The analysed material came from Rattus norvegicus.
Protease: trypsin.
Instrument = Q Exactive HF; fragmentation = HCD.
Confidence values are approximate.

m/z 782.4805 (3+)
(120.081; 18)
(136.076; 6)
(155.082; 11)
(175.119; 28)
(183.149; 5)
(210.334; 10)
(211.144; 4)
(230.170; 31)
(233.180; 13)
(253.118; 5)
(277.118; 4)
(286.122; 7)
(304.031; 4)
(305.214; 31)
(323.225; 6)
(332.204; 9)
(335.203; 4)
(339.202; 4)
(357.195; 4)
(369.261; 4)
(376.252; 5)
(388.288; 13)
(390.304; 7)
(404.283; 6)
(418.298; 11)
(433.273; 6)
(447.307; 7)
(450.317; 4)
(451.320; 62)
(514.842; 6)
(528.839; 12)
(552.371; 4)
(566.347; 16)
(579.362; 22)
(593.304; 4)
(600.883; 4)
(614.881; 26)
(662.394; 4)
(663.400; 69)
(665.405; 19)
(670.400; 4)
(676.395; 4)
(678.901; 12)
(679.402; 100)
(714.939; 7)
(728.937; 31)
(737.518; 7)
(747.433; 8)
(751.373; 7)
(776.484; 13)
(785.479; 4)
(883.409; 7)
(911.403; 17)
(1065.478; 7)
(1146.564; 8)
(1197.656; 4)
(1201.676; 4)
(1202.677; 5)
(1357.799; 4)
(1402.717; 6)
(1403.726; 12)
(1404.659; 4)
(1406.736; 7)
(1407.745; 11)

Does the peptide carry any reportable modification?
Yes. The peptide carries the following: a TMTpro tag on the N-terminus, a TMTpro tag on K1 and a TMTpro tag on K13.

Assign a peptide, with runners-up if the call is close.
(+304.21)-K(+304.21)VGYTAEVLLPDK(+304.21)
How sure: very strong

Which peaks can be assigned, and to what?
136.08 -> imm. Y, 183.15 -> int. LP-CO, 211.14 -> int. LP, 305.21 -> intact tag, 332.20 -> y3(2+), 369.26 -> b1(2+), 447.31 -> b3(2+), 451.32 -> y1, 528.84 -> b4(2+), 566.35 -> y2, 579.36 -> b5(2+), 614.88 -> b6(2+), 663.40 -> y3, 670.40 -> b7-H2O(2+), 679.40 -> b7(2+), 728.94 -> b8(2+), 737.52 -> b1, 776.48 -> y4, 785.48 -> b9(2+), 1357.80 -> b7

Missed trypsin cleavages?
1 left uncut: after K1.

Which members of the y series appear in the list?
y1, y2, y3 and y4.

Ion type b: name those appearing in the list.
b1, b3, b4, b5, b6, b7, b8 and b9.